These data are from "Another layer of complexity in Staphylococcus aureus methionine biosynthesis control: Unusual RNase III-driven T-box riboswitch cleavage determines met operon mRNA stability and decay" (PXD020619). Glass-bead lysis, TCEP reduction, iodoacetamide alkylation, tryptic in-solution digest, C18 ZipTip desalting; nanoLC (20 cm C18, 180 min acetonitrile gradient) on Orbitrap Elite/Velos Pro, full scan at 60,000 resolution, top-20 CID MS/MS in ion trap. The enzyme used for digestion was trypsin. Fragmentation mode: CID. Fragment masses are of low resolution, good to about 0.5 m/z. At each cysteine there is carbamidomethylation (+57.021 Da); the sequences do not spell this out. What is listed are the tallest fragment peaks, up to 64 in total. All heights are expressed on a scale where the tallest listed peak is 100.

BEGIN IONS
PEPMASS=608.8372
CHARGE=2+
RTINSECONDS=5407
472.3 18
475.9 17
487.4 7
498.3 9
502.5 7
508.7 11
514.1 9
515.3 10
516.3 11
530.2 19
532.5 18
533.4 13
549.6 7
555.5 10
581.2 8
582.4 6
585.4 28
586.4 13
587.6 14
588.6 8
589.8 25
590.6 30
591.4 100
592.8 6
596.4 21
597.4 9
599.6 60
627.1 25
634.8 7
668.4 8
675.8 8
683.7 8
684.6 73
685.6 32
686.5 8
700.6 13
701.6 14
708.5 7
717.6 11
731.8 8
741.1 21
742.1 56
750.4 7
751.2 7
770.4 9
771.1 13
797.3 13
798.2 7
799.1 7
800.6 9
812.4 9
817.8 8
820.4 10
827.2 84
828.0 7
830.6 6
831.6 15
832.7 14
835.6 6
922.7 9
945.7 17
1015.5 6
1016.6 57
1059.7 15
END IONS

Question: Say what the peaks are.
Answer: 472.3 is y4 | 585.4 is y5 +I | 684.6 is y6 +V | 831.6 is y7 +F | 945.7 is y8 +N | 1016.6 is y9 +A | 515.3 is b5-H2O | 516.3 is b5-NH3 | 717.6 is a7 | 599.6 is prec-H2O(2+) | 586.4 is y5 isotope | 685.6 is y6 isotope

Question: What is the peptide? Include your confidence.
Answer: SIANFVIDTTK(+8.01)
Posterior probability: 0.99